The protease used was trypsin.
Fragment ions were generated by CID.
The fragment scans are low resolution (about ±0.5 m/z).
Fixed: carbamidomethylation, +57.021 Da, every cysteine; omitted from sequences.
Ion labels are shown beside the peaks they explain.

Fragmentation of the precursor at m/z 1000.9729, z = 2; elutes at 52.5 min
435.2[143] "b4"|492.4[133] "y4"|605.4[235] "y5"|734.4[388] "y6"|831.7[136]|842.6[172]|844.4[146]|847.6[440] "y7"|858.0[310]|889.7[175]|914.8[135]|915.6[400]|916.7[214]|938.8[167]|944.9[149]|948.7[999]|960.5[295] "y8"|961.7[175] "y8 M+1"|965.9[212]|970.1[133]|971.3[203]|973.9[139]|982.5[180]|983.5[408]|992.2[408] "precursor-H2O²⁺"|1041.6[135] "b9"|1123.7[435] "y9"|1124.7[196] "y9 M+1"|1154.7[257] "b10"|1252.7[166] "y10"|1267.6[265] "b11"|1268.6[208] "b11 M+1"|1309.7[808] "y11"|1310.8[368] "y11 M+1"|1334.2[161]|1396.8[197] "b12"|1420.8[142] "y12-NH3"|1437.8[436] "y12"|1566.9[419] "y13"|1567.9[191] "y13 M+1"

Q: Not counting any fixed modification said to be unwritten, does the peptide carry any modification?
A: No reportable modification.

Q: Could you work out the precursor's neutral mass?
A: A neutral mass of 1999.931 Da follows from (m/z − 1.00728) × 2.

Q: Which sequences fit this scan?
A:
1. GDYVEQGEYLLELETDK [almost certain, 99%]

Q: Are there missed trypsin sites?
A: Count: 0.

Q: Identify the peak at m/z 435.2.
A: At m/z 435.2 the ion is b4, which denotes the first 4 residues (GDYV), charge 1+.